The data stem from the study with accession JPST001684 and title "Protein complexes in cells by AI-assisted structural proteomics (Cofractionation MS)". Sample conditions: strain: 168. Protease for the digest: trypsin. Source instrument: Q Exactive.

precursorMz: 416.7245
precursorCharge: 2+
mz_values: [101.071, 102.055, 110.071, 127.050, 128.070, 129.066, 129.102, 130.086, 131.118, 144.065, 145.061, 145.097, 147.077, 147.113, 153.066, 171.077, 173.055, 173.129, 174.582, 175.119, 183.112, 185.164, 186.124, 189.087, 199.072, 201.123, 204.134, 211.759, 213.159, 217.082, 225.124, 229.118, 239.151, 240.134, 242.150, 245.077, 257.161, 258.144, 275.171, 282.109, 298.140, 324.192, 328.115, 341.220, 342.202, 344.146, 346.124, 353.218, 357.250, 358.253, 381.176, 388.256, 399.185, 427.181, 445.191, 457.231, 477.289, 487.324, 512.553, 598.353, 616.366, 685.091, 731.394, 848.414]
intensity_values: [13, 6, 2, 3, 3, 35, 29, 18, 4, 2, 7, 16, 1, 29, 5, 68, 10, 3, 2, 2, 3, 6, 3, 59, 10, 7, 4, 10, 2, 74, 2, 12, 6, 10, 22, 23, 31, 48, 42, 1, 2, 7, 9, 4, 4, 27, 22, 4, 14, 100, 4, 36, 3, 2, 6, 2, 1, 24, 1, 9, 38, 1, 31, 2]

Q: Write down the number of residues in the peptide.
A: The peptide has 7 residues.

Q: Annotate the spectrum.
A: 217.082: b_2, 189.087: a_2, 258.144: y_2-NH3, 275.171: y_2, 616.366: y_5, 388.256: y_3, 257.161: y_2-H2O, 731.394: y_6, 129.102: y_1-H2O, 147.113: y_1, 344.146: int(DEV), 487.324: y_4, 245.077: int(DE), 346.124: b_3, 242.150: int(IQ), 130.086: y_1-NH3, 101.071: Imm-Q, 229.118: int(EV), 199.072: b_2-H2O, 598.353: y_5-H2O, 328.115: b_3-H2O, 324.192: int(EVI-H2O), 201.123: int(EV-CO), 445.191: b_4, 185.164: int(VI-CO), 102.055: Imm-E, 342.202: int(EVI), 341.220: int(VIQ), 213.159: int(VI), 457.231: int(DEVI), 427.181: b_4-H2O

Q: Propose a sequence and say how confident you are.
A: TDEVIQK
Match confidence: very strong